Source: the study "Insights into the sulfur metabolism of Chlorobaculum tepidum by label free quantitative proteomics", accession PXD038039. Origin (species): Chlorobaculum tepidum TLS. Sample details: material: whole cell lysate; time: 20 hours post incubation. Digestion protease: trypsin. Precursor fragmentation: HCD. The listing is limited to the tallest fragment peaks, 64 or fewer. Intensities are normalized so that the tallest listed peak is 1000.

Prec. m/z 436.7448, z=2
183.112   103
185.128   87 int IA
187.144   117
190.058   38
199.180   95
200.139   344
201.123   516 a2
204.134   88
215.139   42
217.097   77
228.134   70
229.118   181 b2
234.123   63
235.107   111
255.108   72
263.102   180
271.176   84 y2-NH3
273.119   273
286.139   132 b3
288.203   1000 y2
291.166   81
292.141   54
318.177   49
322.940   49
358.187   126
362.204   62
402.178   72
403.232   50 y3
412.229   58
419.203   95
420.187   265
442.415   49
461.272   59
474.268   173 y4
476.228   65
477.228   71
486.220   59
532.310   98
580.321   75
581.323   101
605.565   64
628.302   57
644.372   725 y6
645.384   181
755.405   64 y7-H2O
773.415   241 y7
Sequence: VEGIADIR
Certainty: secure, 99%
Chemical formula: C37H65N11O13; Calculated monoisotopic mass: 871.4763 Da; Error: -1.5 ppm